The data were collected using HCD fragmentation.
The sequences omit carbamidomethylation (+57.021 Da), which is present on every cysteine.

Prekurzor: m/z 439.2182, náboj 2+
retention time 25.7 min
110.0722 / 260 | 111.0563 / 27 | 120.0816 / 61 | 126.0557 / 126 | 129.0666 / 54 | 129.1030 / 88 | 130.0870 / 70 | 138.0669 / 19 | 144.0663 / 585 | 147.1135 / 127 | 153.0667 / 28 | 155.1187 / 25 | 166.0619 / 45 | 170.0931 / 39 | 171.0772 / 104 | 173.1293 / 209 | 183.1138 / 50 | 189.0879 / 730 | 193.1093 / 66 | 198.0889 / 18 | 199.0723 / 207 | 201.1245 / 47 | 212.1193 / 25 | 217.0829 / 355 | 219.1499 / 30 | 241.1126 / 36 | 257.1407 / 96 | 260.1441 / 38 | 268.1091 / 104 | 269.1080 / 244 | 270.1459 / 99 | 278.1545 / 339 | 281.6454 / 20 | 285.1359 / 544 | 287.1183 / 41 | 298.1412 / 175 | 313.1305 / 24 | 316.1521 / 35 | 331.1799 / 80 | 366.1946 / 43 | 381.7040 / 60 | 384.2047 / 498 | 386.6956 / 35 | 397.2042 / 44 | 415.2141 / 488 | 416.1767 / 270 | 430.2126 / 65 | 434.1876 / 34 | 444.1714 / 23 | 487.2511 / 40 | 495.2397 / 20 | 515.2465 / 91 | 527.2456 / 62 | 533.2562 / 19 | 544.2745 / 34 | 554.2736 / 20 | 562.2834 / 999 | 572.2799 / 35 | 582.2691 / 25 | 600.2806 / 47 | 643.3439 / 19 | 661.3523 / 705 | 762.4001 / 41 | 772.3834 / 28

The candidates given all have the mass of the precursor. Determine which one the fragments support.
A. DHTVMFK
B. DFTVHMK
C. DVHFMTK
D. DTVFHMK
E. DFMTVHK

D. Matches among the b and y ions: 3 for A, 6 for B, 3 for C, 12 for D and 3 for E.

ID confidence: 99%
Annotated peaks:
147.1135,y1+ +K
278.1545,y2+ +M
415.2141,y3+ +H
562.2834,y4+ +F
281.6454,y4++
661.3523,y5+ +V
331.1799,y5++
762.4001,y6+ +T
381.7040,y6++
217.0829,b2+ +DT
316.1521,b3+ +V
600.2806,b5+ +FH
129.1030,y1-H2O+
130.0870,y1-NH3+
260.1441,y2-H2O+
397.2042,y3-H2O+
544.2745,y4-H2O+
199.0723,b2-H2O+
298.1412,b3-H2O+
582.2691,b5-H2O+
189.0879,a2+
430.2126,prec-H2O++
173.1293,internal-TV-CO
183.1138,internal-TV-H2O
201.1245,internal-TV
241.1126,internal-HM-CO
257.1407,internal-FH-CO
269.1080,internal-HM
285.1359,internal-FH
384.2047,internal-VFH
416.1767,internal-FHM
515.2465,internal-VFHM
110.0722,imm(H)
120.0816,imm(F)